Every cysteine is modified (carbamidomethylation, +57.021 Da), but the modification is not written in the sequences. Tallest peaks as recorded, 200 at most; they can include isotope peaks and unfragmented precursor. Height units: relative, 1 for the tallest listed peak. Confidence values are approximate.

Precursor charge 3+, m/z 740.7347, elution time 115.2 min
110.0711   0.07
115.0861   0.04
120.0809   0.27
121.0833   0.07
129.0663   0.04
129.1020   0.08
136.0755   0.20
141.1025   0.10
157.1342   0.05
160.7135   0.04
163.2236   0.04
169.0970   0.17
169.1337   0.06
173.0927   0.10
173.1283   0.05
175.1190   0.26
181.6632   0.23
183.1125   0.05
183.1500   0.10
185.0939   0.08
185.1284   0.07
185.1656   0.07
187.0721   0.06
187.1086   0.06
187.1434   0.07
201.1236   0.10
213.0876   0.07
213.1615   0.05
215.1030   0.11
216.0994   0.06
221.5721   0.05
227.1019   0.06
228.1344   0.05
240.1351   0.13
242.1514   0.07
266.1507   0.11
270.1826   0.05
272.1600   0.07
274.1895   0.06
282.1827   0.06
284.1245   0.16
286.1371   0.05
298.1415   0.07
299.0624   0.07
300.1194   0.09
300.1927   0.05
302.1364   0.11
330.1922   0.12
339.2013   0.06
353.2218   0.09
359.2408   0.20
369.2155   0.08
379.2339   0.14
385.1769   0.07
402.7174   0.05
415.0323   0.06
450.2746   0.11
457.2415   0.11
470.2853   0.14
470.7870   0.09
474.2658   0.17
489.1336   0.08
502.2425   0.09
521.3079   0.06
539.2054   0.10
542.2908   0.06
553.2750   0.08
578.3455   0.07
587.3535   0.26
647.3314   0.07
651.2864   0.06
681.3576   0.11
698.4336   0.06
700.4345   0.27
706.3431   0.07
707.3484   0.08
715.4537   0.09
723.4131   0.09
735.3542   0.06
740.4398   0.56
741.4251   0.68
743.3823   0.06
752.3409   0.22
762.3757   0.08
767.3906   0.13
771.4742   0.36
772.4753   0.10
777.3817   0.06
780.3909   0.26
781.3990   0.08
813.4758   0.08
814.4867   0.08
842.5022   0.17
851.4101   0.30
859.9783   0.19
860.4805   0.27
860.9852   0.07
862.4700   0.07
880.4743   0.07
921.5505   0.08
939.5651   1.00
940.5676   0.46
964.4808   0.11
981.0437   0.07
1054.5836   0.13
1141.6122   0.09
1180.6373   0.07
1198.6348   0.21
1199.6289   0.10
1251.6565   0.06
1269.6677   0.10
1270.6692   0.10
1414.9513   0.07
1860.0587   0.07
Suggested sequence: VDSLSPPALAAGSDPAALLDALR
ID confidence: firm
Molecular formula: C97H162N26O33
Calculated monoisotopic mass: 2219.1798 Da
Error: +1.1 ppm
Protein's organism: Mycobacterium tuberculosis
Neutral mass: 2219.182 Da
Ions assigned: 175.1190 = y1 | 359.2408 = y3 | 474.2658 = y4 | 587.3535 = y5 | 700.4345 = y6 | 771.4742 = y7 | 842.5022 = y8 | 939.5651 = y9 | 470.2853 = y9++ | 1054.5836 = y10 | 1141.6122 = y11 | 1198.6348 = y12 | 1269.6677 = y13 | 859.9783 = y18++ | 215.1030 = b2 | 302.1364 = b3 | 502.2425 = b5 | 767.3906 = b8 | 880.4743 = b9 | 457.2415 = y4-NH3 | 921.5505 = y9-H2O | 1180.6373 = y12-H2O | 1251.6565 = y13-H2O | 284.1245 = b3-H2O | 862.4700 = b9-H2O | 187.1086 = a2 | 129.0663 = internal AG | 141.1025 = internal PA-CO | 157.1342 = internal AL-CO | 169.0970 = internal PA | 173.1283 = internal SL-CO | 183.1125 = internal SL-H2O | 185.0939 = internal SP | 185.1284 = internal AL | 187.0721 = internal DA | 201.1236 = internal SL | 213.0876 = internal DP | 216.0994 = internal AGS | 240.1351 = internal PAA | 266.1507 = internal PPA | 282.1827 = internal PAL | 300.1194 = internal SDP | 379.2339 = internal PPAL | 521.3079 = internal PPALAA | 470.7870 = y9++ isotope | 772.4753 = y7 isotope | 860.4805 = y18++ isotope | 860.9852 = y18++ 2nd isotope | 940.5676 = y9 isotope | 1199.6289 = y12 isotope | 1270.6692 = y13 isotope

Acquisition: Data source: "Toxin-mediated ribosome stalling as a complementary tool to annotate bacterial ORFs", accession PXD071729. Source species: Mycobacterium tuberculosis H37Rv. Cleavage enzyme: trypsin. Data acquired on Orbitrap Eclipse.